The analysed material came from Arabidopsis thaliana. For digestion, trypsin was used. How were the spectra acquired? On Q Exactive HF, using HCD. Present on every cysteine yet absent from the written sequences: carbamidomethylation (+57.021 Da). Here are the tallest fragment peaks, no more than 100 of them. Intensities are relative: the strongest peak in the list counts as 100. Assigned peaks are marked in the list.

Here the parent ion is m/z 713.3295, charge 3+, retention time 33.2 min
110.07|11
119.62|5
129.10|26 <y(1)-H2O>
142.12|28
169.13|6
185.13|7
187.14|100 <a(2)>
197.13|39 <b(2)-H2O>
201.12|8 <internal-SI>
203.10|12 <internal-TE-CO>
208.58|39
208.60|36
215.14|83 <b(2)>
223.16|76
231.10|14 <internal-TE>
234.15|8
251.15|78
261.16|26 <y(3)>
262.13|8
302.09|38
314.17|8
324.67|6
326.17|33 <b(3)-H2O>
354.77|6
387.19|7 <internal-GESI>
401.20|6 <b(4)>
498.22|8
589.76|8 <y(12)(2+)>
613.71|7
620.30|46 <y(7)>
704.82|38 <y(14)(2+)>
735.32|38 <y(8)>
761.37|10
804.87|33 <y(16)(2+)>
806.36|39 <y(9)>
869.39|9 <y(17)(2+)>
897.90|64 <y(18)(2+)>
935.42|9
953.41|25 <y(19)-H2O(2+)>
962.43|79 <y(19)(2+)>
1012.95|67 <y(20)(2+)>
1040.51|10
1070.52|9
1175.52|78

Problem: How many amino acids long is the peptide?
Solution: The peptide is 21 residues long.

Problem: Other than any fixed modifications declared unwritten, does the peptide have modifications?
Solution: Yes (deamidation on N14).

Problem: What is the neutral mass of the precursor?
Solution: 2136.967 Da, i.e. (m/z − 1.00728) × 3.

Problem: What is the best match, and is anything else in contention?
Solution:
- ITEGESITEDKEAN(+0.98)SSNAGGK | confident

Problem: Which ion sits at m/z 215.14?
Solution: Peak at m/z 215.14, assigned b(2): the first 2 residues (IT), charge 1+.